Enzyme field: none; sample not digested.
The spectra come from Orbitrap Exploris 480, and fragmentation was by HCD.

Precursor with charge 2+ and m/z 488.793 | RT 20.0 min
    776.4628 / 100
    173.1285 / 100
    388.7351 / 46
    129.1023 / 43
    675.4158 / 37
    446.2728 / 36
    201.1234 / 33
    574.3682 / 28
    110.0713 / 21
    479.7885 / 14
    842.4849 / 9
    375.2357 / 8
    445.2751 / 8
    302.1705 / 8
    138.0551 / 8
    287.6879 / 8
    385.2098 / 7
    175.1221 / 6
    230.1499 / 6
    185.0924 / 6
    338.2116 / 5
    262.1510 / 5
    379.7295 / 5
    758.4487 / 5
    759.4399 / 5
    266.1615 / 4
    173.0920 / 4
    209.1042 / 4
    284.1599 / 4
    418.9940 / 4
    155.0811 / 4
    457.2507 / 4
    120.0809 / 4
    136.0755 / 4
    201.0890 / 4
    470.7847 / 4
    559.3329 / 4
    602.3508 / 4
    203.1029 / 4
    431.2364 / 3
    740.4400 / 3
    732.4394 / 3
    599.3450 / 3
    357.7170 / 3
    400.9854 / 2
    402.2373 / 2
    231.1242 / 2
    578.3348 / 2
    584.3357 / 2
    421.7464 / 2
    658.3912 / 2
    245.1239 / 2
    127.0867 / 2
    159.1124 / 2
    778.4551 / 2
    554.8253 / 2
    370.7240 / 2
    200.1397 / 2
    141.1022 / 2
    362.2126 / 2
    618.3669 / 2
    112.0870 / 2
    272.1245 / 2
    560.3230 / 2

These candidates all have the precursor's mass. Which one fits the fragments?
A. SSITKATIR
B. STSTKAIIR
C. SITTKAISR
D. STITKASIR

Best fit: C
Match counts for b and y ions: 2 for A, 2 for B, 15 for C and 11 for D.

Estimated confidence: very strong
Fragment ions:
mz,ion
112.0870,R-NH3 immonium
173.1285,a2
175.1221,y1
185.0924,internal TT-H2O
200.1397,internal KA
201.1234,b2
203.1029,internal TT
230.1499,internal TK
245.1239,y2-NH3
262.1510,y2
266.1615,b5++
284.1599,b3-H2O
287.6879,y5++
302.1705,b3
338.2116,y6++
375.2357,y3
379.7295,y7-H2O++
385.2098,b4-H2O
388.7351,y7++
402.2373,internal TTKA
445.2751,y8++
446.2728,y4
479.7885,precursor-H2O++
574.3682,y5
584.3357,b6-H2O
602.3508,b6
658.3912,y6-NH3
675.4158,y6
758.4487,y7-H2O
759.4399,y7-NH3
776.4628,y7